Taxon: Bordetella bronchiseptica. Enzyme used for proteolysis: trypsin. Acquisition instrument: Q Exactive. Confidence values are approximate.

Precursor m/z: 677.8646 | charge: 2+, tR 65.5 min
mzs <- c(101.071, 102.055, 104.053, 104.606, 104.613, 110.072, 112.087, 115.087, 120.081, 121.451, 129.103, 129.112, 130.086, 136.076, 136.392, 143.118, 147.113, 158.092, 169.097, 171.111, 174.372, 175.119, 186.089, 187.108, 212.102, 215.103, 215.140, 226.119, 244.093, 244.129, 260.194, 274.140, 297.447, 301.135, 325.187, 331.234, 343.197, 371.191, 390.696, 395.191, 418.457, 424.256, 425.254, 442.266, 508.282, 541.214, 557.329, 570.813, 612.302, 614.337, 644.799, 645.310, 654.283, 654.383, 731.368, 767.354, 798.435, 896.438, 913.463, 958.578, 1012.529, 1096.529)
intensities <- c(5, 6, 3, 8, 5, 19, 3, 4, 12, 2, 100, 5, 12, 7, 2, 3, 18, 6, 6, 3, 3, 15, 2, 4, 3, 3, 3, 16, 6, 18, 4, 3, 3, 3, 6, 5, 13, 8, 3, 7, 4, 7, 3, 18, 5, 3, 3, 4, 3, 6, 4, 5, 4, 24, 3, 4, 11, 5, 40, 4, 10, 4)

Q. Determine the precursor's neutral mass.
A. The expression (m/z − 1.00728) × 2 evaluates to 1353.715 Da.

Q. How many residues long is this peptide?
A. Length: 13 residues.

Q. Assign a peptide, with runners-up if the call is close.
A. VDKVN(+0.98)GSPPEAIK (98%)

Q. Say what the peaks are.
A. 147.11 -> y1; 260.19 -> y2; 331.23 -> y3; 557.33 -> y5; 654.38 -> y6; 798.44 -> y8; 913.46 -> y9; 1012.53 -> y10; 570.81 -> y11(2+); 215.10 -> b2; 343.20 -> b3; 442.27 -> b4; 129.10 -> y1-18; 130.09 -> y1-17; 896.44 -> y9-17; 325.19 -> b3-18; 424.26 -> b4-18; 390.70 -> b8-18(2+); 187.11 -> a2; 395.19 -> int. PPEA; 102.06 -> imm E

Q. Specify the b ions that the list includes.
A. b2, b3 and b4.

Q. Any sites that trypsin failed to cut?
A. 1, after K3.